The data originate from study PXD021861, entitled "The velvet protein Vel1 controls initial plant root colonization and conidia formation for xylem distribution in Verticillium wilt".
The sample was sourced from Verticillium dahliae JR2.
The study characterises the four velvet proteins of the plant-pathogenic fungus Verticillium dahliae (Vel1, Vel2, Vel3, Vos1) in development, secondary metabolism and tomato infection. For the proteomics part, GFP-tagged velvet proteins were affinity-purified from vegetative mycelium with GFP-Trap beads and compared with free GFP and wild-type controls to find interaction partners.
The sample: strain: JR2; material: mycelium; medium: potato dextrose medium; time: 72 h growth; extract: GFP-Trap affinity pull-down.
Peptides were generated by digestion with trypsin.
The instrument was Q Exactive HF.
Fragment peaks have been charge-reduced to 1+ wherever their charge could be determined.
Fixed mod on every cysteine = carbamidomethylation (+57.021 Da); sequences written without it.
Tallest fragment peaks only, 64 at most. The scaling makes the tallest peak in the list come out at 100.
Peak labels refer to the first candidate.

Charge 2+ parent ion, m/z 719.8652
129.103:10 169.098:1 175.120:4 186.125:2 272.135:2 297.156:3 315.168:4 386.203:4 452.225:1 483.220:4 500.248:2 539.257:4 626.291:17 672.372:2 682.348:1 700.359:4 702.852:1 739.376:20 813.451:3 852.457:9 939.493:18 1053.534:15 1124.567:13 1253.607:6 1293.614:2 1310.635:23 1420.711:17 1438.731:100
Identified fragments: 175.120 = y1 +R, 452.225 = y3 +YN, 539.257 = y4 +S, 626.291 = y5 +S, 739.376 = y6 +I, 852.457 = y7 +I, 939.493 = y8 +S, 1053.534 = y9 +N, 1124.567 = y10 +A, 1253.607 = y11 +E, 1310.635 = y12 +G, 186.125 = b2 +KG, 315.168 = b3 +E, 386.203 = b4 +A, 500.248 = b5 +N, 700.359 = b7 +SI, 813.451 = b8 +I, 272.135 = y2-NH3, 1293.614 = y12-NH3, 169.098 = b2-NH3, 297.156 = b3-H2O, 483.220 = b5-NH3, 682.348 = b7-H2O, 672.372 = a7, 1438.731 = prec
Likeliest peptide: KGEANSIISSYNR
Assignment confidence: 99%
Close rivals: -
PTMs: none | Formula: C60H99N19O22 | Error: -3.7 ppm | Matched intensity: 91% | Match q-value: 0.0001